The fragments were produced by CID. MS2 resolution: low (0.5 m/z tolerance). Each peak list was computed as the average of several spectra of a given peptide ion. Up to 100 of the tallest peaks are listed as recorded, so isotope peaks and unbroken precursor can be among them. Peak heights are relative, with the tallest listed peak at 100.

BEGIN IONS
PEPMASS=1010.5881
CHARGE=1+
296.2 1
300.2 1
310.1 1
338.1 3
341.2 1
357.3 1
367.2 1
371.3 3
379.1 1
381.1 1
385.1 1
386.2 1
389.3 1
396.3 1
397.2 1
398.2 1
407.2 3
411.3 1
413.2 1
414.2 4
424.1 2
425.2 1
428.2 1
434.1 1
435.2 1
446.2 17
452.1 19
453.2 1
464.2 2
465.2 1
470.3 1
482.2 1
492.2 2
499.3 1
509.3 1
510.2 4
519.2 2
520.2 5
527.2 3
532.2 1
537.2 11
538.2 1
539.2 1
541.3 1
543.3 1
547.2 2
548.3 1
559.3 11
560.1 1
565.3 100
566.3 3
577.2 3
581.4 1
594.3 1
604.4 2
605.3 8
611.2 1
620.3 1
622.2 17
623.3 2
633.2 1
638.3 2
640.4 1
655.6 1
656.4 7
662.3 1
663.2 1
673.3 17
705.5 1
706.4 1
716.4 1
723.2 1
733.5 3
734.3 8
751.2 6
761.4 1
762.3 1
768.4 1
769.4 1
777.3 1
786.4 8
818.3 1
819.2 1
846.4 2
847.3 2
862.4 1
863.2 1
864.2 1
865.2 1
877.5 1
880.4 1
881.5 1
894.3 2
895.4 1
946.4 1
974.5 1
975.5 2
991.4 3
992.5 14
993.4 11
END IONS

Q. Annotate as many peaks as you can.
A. y4 at 446.2 | y5 +I at 559.3 | y6 +N at 673.3 | y7 +I at 786.4 | b4 at 452.1 | b5 +I at 565.3 | b6 +G at 622.2 | b7-NH3 at 734.3 | b8-H2O at 846.4 | a5 at 537.2 | p-H2O at 992.5 | b4 13C at 453.2 | b5 13C at 566.3 | b6 13C at 623.3

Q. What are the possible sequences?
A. Q(pyro)IINIGELK [firm]

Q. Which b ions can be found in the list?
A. b4, b5 and b6.

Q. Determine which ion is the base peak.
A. For m/z 565.3, the assignment is b5: the first 5 residues (QIINI), charge 1+.

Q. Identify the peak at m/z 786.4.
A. Ion y7 is the peak at m/z 786.4: the last 7 residues (INIGELK), charge 1+.